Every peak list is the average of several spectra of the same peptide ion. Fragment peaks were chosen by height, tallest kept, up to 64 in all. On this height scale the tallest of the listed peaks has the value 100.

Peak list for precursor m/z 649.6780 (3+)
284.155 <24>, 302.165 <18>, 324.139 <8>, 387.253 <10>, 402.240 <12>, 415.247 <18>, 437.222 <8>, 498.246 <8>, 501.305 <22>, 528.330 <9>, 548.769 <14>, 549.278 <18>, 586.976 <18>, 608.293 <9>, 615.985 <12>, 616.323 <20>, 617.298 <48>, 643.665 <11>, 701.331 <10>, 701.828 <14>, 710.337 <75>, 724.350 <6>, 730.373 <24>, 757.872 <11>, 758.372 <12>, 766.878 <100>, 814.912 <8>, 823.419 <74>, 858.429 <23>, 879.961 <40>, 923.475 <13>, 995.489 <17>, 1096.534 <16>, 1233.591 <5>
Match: TSLILWHTHQNDVGAVR - 99%
PTMs: none; Share of listed intensity explained: 99%; Residues whose order the peaks leave open: N11-D12, G14-R17
Peak labels:
284.155 b_3-H2O
302.165 b_3
324.139 internal-WH
387.253 a_4
402.240 y_4
415.247 b_4
437.222 internal-LWH
498.246 y_9^2+
501.305 y_5
528.330 b_5
548.769 y_10^2+
549.278 y_14^3+
586.976 y_15^3+
608.293 y_11-H2O^2+
615.985 y_16^3+
616.323 y_16^3+ isotope
617.298 y_11^2+
643.665 parent-H2O^3+
701.331 y_12-H2O^2+
701.828 y_12-NH3^2+
710.337 y_12^2+
730.373 y_7
757.872 y_13-H2O^2+
758.372 y_13-NH3^2+
766.878 y_13^2+
814.912 y_14-NH3^2+
823.419 y_14^2+
858.429 y_8
879.961 y_15^2+
923.475 y_16^2+
995.489 y_9
1096.534 y_10
1233.591 y_11

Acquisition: Source organism: Zea mays. For these spectra the fragmentation method was CID.